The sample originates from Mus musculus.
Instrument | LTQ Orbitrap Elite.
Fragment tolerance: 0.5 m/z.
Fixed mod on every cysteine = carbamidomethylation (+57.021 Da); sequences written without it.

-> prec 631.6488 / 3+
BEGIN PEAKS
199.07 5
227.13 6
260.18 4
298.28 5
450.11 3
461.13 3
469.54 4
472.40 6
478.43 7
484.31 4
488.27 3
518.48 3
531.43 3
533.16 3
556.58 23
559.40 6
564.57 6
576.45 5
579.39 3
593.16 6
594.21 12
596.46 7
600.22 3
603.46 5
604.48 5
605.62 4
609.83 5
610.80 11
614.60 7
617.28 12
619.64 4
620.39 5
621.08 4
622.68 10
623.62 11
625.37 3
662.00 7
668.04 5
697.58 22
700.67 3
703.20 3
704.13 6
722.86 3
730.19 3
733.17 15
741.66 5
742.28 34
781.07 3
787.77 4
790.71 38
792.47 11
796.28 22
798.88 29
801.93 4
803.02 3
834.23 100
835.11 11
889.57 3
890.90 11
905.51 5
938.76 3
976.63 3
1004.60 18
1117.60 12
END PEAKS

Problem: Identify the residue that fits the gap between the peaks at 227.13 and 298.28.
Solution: Observed difference: 71.15. Matching residue: alanine (A). Residue mass: 71.04.

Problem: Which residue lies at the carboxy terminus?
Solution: It is arginine (R).

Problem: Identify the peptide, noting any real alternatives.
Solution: ILALCM(ox)GNHELYMRR (confidence 0.85); or ILALCMGNHELYM(ox)RR (confidence 0.15)

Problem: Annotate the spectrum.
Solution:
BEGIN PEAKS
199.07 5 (unknown)
227.13 6 (b2)
260.18 4 (unknown)
298.28 5 (b3)
450.11 3 (unknown)
461.13 3 (unknown)
469.54 4 (unknown)
472.40 6 (unknown)
478.43 7 (unknown)
484.31 4 (unknown)
488.27 3 (unknown)
518.48 3 (unknown)
531.43 3 (unknown)
533.16 3 (unknown)
556.58 23 (y13^3)
559.40 6 (unknown)
564.57 6 (unknown)
576.45 5 (unknown)
579.39 3 (unknown)
593.16 6 (unknown)
594.21 12 (y14^3)
596.46 7 (unknown)
600.22 3 (unknown)
603.46 5 (unknown)
604.48 5 (unknown)
605.62 4 (unknown)
609.83 5 (unknown)
610.80 11 (unknown)
614.60 7 (unknown)
617.28 12 (unknown)
619.64 4 (unknown)
620.39 5 (unknown)
621.08 4 (unknown)
622.68 10 (unknown)
623.62 11 (unknown)
625.37 3 (y4)
662.00 7 (y10^2)
668.04 5 (unknown)
697.58 22 (unknown)
700.67 3 (unknown)
703.20 3 (unknown)
704.13 6 (unknown)
722.86 3 (unknown)
730.19 3 (unknown)
733.17 15 (y11-18^2 or y11-17^2)
741.66 5 (unknown)
742.28 34 (y11^2)
781.07 3 (unknown)
787.77 4 (unknown)
790.71 38 (unknown)
792.47 11 (unknown)
796.28 22 (unknown)
798.88 29 (unknown)
801.93 4 (unknown)
803.02 3 (unknown)
834.23 100 (y13^2)
835.11 11 (unknown)
889.57 3 (b8)
890.90 11 (y14^2)
905.51 5 (unknown)
938.76 3 (unknown)
976.63 3 (unknown)
1004.60 18 (y7)
1117.60 12 (unknown)
END PEAKS

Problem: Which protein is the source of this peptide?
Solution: Moesin (Msn, P26041), residues 280 to 294; it is shared, with other genes numbering 1.

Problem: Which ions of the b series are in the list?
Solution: b2, b3 and b8.

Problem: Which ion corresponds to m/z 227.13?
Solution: The peak at m/z 227.13 is b2: the first 2 residues (IL), charge 1+.

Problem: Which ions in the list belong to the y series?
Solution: y4, y7, y10, y11, y13 and y14.